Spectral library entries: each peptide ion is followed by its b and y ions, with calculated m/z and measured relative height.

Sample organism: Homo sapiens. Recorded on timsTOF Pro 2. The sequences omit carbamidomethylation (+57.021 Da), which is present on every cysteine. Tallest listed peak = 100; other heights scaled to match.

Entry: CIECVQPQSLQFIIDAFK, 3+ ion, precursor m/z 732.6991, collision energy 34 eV
403.1646, 100 <b3>
480.2453, 49 <y4>
662.2637, 83 <b5>
703.8876, 69 <y12^2>
706.4134, 52 <y6>
790.3222, 25 <b6>
853.4818, 89 <y7>
981.5404, 66 <y8>
1015.4336, 73 <b8>
1181.6565, 73 <y10>
1215.5497, 52 <b10>

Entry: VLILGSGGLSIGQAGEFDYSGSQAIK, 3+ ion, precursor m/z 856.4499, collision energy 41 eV
213.1598, 39 <b2>
260.1969, 97 <y2>
326.2438, 96 <b3>
331.2340, 61 <y3>
427.2243, 85 <y8^2>
439.3279, 100 <b4>
459.2926, 87 <y4>
496.3493, 72 <b5>
546.3246, 80 <y5>
558.2720, 70 <y10^2>
603.3461, 74 <y6>
640.4028, 64 <b7>
651.3041, 89 <y12^2>
690.3781, 100 <y7>
697.4243, 54 <b8>
750.8519, 65 <y14^2>
779.3626, 97 <y15^2>
810.5084, 26 <b9>
835.9047, 45 <y16^2>
853.4414, 44 <y8>
897.5404, 33 <b10>
968.4683, 60 <y9>
1010.6245, 29 <b11>
1065.0109, 41 <y22^2>
1067.6459, 63 <b12>
1115.5367, 54 <y10>
1121.5530, 94 <y23^2>
1195.7045, 63 <b13>
1244.5793, 80 <y11>
1266.7416, 11 <b14>
1301.6008, 20 <y12>
1372.6379, 15 <y13>
1452.8057, 45 <b16>
1500.6965, 20 <y14>
1557.7180, 8 <y15>

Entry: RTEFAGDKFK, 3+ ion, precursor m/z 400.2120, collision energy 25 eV
294.1812, 52 <y2>
387.1987, 64 <b3>
422.2762, 60 <y3>
534.2671, 64 <b4>
594.3246, 61 <y5>
605.3042, 100 <b5>
662.3256, 33 <b6>
665.3617, 17 <y6>
777.3526, 55 <b7>

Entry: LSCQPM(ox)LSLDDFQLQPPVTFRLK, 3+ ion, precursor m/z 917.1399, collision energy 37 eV
479.2976, 100 <y8^2>
489.2126, 79 <b4>
733.3008, 42 <b6>
852.4594, 49 <y14^2>
860.5353, 18 <y7>
933.4169, 20 <b8>
957.5880, 36 <y8>
1046.5009, 23 <b9>
1085.6466, 22 <y9>
1131.1035, 50 <y19^2>
1275.1482, 30 <y21^2>

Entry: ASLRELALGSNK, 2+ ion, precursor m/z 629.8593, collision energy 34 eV
261.1557, 54 <y2>
272.1605, 44 <b3>
348.1877, 66 <y3>
405.2092, 59 <y4>
428.2616, 52 <b4>
518.2933, 10 <y5>
557.3042, 38 <b5>
589.3304, 24 <y6>
670.3882, 42 <b6>
702.4145, 44 <y7>
741.4254, 59 <b7>
831.4570, 49 <y8>
854.5094, 100 <b8>
911.5309, 50 <b9>
987.5582, 38 <y9>
998.5629, 50 <b10>
1100.6422, 35 <y10>
1112.6058, 25 <b11>

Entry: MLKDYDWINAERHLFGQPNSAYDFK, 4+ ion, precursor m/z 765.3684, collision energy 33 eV
294.1812, 52 <y2>
373.2268, 16 <b3>
409.2082, 22 <y3>
471.2218, 65 <y8^2>
476.7153, 35 <b7^2>
488.2537, 33 <b4>
533.2573, 22 <b8^2>
535.2511, 36 <y9^2>
572.2715, 26 <y4>
637.2960, 40 <y11^2>
643.3086, 41 <y5>
693.8381, 39 <y12^2>
730.3406, 50 <y6>
762.3675, 100 <y13^2>
766.3440, 48 <b6>
768.3692, 29 <b12^2>
836.8987, 29 <b13^2>
840.4181, 35 <y14^2>
844.3835, 22 <y7>
893.4407, 49 <b14^2>
904.9394, 18 <y15^2>
940.4579, 42 <y16^2>
941.4363, 62 <y8>
952.4233, 60 <b7>
966.9749, 28 <b15^2>
995.4857, 56 <b16^2>
997.4794, 35 <y17^2>
1054.0214, 19 <y18^2>
1059.5149, 84 <b17^2>
1065.5073, 22 <b8>
1069.4949, 22 <y9>
1126.5164, 27 <y10>
1204.5746, 37 <y20^2>
1250.5874, 28 <b10>
1343.6196, 16 <y22^2>

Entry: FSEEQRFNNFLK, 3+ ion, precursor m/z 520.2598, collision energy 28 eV
235.1077, 3 <b2>
260.1969, 12 <y2>
389.1799, 6 <b6^2>
407.2653, 6 <y3>
462.7141, 6 <b7^2>
469.7640, 6 <y7^2>
493.1929, 3 <b4>
519.7356, 6 <b8^2>
521.3082, 3 <y4>
533.7933, 20 <y8^2>
576.7571, 6 <b9^2>
598.3146, 8 <y9^2>
635.3511, 5 <y5>
650.2913, 4 <b10^2>
662.8359, 42 <y10^2>
706.3519, 100 <y11^2>
706.8333, 4 <b11^2>
777.3526, 5 <b6>
782.4196, 7 <y6>
924.4210, 1 <b7>
938.5207, 2 <y7>
1038.4640, 5 <b8>
1066.5792, 7 <y8>
1152.5068, 4 <b9>
1195.6218, 3 <y9>
1299.5753, 2 <b10>

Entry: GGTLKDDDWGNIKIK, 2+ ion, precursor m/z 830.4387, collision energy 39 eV
260.1969, 93 <y2>
329.1819, 68 <b4>
388.2918, 68 <y3>
572.3038, 52 <b6>
672.4403, 65 <y6>
687.3308, 100 <b7>
802.3577, 77 <b8>
858.5196, 75 <y7>
973.5466, 64 <y8>
988.4371, 58 <b9>
1045.4585, 34 <b10>
1088.5735, 43 <y9>
1159.5015, 14 <b11>
1203.6005, 37 <y10>
1272.5854, 60 <b12>
1331.6954, 62 <y11>

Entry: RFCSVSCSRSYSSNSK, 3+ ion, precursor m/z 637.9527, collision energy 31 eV
551.2395, 46 <b4>
570.7555, 89 <b9^2>
650.3079, 51 <b5>
739.3192, 59 <b12^2>
782.8352, 22 <b13^2>
804.8407, 100 <y14^2>
839.8567, 55 <b14^2>
883.3727, 53 <b15^2>
984.4026, 62 <b8>

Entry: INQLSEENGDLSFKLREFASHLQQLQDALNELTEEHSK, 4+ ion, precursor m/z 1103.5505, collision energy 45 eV
228.1343, 100 <b2>
356.1928, 50 <b3>
469.2769, 41 <b4>
556.3090, 95 <b5>
730.3366, 72 <y6>
757.3601, 76 <y13^2>
843.4207, 54 <y7>
928.4371, 70 <b8>
1086.5062, 8 <y9>
1096.5527, 82 <b19^2>
1100.4855, 51 <b10>
1146.0668, 48 <y20^2>